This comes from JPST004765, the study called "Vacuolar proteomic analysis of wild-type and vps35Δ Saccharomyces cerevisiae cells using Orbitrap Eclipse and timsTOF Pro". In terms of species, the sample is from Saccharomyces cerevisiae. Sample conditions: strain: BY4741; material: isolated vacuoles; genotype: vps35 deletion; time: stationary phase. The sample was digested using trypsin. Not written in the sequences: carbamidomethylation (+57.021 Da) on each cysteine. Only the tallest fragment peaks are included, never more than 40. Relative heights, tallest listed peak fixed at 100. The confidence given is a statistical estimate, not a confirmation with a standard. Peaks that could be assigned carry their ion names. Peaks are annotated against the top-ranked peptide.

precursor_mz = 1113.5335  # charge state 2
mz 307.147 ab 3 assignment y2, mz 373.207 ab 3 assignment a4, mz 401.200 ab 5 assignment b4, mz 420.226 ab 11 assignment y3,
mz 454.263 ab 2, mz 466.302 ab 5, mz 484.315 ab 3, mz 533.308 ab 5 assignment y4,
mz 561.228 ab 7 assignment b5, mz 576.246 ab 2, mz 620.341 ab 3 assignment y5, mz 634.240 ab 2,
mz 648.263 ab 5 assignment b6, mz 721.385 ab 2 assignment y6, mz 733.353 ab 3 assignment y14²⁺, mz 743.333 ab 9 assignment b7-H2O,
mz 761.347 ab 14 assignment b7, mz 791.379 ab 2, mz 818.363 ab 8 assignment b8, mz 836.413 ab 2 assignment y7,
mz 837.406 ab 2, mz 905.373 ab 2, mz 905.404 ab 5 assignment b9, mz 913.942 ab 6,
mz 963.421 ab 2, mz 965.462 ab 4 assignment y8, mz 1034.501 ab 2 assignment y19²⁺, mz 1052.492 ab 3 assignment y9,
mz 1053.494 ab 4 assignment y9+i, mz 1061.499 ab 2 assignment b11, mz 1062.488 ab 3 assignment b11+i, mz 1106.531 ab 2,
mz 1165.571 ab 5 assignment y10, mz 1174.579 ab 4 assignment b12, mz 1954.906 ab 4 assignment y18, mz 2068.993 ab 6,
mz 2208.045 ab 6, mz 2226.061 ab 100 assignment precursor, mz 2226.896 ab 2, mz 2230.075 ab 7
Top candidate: SAIECSLGSGVISEDTSLLCK (confidence 0.99)
Modifications: only the fixed ones; Backbone bonds with an ion: 17 of 20; From protein: Triacylglycerol lipase 3 (TGL3, P40308); Organism: Saccharomyces cerevisiae; Order taken from the database: S1-A2, G10-V11, C20-K21